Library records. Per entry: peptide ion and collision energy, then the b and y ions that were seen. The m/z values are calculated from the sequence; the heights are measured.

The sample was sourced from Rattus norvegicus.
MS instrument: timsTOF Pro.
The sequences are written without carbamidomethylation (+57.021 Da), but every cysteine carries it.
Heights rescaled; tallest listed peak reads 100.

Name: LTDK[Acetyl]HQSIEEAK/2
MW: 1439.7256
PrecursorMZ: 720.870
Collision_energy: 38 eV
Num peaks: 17
215.139 60 b2
218.150 95 y2
347.193 61 y3
476.235 93 y4
500.271 50 b4
589.319 88 y5
637.330 76 b5
676.351 100 y6
765.389 64 b6
804.410 87 y7
852.421 61 b7
941.469 57 y8
965.505 36 b8
1094.548 40 b9
1223.590 60 b10
1226.601 38 y10
1294.627 43 b11

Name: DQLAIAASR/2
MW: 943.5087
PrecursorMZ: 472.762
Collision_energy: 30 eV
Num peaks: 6
244.093 36 b2
357.177 17 b3
404.225 93 y4
517.309 100 y5
588.346 70 y6
701.430 28 y7

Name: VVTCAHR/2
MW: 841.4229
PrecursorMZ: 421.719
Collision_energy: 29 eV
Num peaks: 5
312.178 48 y2
383.215 24 y3
543.246 38 y4
644.293 100 y5
743.362 27 y6

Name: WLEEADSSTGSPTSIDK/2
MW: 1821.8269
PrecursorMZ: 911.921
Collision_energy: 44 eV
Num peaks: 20
262.140 100 y2
300.171 48 b2
429.213 30 b3
558.256 40 b4
563.304 12 y5
629.293 38 b5
660.356 48 y6
744.320 27 b6
804.410 67 y8
831.352 37 b7
905.457 49 y9
992.490 72 y10
1019.432 61 b9
1079.521 17 y11
1163.485 30 b11
1194.548 80 y12
1265.586 8 y13
1361.586 30 b13
1394.628 29 y14
1523.671 39 y15

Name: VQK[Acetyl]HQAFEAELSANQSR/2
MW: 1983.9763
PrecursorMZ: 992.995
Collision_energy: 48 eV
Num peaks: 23
228.134 42 b2
390.210 63 y3
398.240 34 b3
504.252 41 y4
535.299 51 b4
575.290 46 y5
662.322 70 y6
663.357 40 b5
734.394 100 b6
775.406 43 y7
881.463 40 b7
904.448 33 y8
975.485 57 y9
1010.505 20 b8
1081.542 18 b9
1104.528 21 y10
1210.585 11 b10
1251.596 20 y11
1322.634 23 y12
1323.669 45 b11
1450.692 20 y13
1587.751 11 y14
1595.781 32 b14

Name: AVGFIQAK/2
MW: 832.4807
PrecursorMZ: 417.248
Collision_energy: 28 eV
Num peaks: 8
218.150 57 y2
346.208 33 y3
459.293 67 y4
488.287 5 b5
606.361 13 y5
616.345 31 b6
663.382 100 y6
762.451 23 y7

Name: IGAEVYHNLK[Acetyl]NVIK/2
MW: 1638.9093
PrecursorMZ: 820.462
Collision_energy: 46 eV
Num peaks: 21
242.150 26 b3
260.197 66 y2
359.265 42 y3
371.193 88 b4
470.261 89 b5
473.308 61 y4
633.324 27 b6
643.414 96 y5
756.498 45 y6
770.383 100 b7
870.541 70 y7
884.426 74 b8
997.510 45 b9
1007.600 98 y8
1167.616 19 b10
1170.663 83 y9
1269.731 25 y10
1281.659 20 b11
1380.727 32 b12
1398.774 27 y11
1493.811 28 b13

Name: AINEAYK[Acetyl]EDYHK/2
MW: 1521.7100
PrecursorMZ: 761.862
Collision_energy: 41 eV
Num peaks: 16
284.172 30 y2
299.171 26 b3
428.214 53 b4
447.235 40 y3
499.251 61 b5
562.262 47 y4
662.314 52 b6
691.305 16 y5
832.420 35 b7
861.410 64 y6
961.463 32 b8
1024.473 100 y7
1076.490 36 b9
1095.510 73 y8
1224.553 34 y9
1338.596 19 y10

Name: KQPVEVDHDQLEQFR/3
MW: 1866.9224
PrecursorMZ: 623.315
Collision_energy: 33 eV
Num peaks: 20
354.214 10 b3
450.246 25 y3
536.762 50 y8^2
579.289 30 y4
582.325 25 b5
588.786 3 b10^2
643.810 25 y10^2
681.393 34 b6
692.373 22 y5
708.331 23 y11^2
709.849 29 b12^2
757.865 22 y12^2
806.392 100 y13^2
820.431 7 y6
870.421 30 y14^2
935.458 36 y7
1072.517 15 y8
1187.544 20 y9
1286.612 10 y10
1514.723 3 y12

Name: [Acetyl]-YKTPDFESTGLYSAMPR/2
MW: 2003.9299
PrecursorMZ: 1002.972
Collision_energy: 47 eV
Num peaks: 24
272.172 53 y2
334.176 100 b2
403.212 29 y3
435.224 96 b3
474.249 74 y4
561.281 42 y5
647.304 34 b5
724.345 44 y6
794.372 50 b6
837.429 72 y7
894.450 61 y8
923.415 45 b7
995.498 9 y9
1010.447 30 b8
1082.530 35 y10
1111.494 19 b9
1168.516 77 b10
1211.573 36 y11
1281.600 43 b11
1358.641 26 y12
1444.663 17 b12
1473.668 43 y13
1531.695 44 b13
1570.721 32 y14

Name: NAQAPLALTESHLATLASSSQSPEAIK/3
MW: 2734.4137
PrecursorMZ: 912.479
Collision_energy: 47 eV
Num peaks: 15
314.146 62 b3
385.183 100 b4
557.329 61 y5
859.452 31 y8
946.484 32 y9
978.997 56 y19^2
1033.516 36 y10
1035.539 82 y20^2
1046.537 10 b21^2
1071.058 59 y21^2
1104.553 50 y11
1176.126 98 y23^2
1211.645 48 y24^2
1217.637 69 y12
1233.622 50 b12

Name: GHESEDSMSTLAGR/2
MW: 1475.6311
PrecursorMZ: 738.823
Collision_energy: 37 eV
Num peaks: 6
232.140 100 y2
324.130 44 b3
742.264 56 b7
937.441 41 y9
1153.515 36 y11
1282.558 29 y12

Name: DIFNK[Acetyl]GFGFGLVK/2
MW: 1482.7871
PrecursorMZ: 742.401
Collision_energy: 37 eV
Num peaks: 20
229.118 28 b2
246.181 21 y2
359.265 16 y3
376.187 16 b3
416.287 39 y4
490.230 17 b4
563.355 14 y5
620.377 42 y6
660.335 37 b5
717.357 17 b6
767.445 47 y7
824.466 100 y8
864.425 14 b7
921.446 14 b8
994.572 29 y9
1068.515 7 b9
1108.615 30 y10
1125.536 22 b10
1238.620 9 b11
1255.683 16 y11